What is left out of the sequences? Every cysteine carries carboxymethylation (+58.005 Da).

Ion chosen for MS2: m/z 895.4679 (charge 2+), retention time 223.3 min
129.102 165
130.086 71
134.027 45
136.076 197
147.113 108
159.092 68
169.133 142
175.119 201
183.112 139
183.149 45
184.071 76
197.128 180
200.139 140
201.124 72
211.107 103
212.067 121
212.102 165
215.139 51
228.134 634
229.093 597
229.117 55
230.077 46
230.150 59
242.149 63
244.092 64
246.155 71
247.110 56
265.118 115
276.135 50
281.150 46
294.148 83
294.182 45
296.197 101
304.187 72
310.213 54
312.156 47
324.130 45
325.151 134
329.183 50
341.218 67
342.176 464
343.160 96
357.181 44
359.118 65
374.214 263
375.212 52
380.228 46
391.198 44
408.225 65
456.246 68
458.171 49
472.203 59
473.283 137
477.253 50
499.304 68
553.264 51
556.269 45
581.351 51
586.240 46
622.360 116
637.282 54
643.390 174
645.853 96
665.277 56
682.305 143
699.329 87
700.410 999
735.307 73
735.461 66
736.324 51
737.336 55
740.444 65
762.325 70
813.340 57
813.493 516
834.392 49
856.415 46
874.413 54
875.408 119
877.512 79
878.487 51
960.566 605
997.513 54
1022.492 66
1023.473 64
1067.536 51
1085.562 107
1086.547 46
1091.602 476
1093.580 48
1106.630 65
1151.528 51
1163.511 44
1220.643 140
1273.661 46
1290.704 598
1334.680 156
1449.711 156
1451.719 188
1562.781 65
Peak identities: {"175.119": "y_1", "246.155": "y_2", "374.214": "y_4", "473.283": "y_5", "643.390": "y_7", "700.410": "y_8", "813.493": "y_9", "960.566": "y_10", "1091.602": "y_11", "1220.643": "y_12", "1334.680": "y_13", "1449.711": "y_14", "228.134": "b_2", "341.218": "b_3", "456.246": "b_4", "699.329": "b_6", "211.107": "b_2-NH3", "553.264": "b_5-NH3", "682.305": "b_6-NH3", "813.340": "b_7-NH3", "200.139": "a_2", "201.124": "int LD-CO", "229.117": "int LD", "230.077": "int DN", "244.092": "int NE", "343.160": "int NLD", "359.118": "int DNE", "472.203": "int LDNE"}
Candidates, best first:
1. LNLDNEMFIGGLVGAAR, 99%
Molecular formula: C78H128N22O24S
Calculated monoisotopic mass: 1788.9193 Da
Bond coverage: 13 of 16
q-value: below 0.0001
Order not fixed by the main ion series: L1-N2, G11-L12, G14-A15

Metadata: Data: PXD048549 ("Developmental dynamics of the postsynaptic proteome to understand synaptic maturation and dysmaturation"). Species listed for the study: Callithrix jacchus and Mus musculus. The study tracks how the protein composition of the postsynaptic density changes during brain development in mice (2 to 12 weeks) and common marmosets (0 to 24 months) using label-free proteomics of purified postsynaptic density fractions. This dataset holds a single marmoset brain run, so it supports no within-dataset comparison. The sample: health: normal; time: adult; extract: postsynaptic density fraction. The peptides result from digestion with trypsin. MS/MS on Q Exactive HF-X, fragmentation by HCD.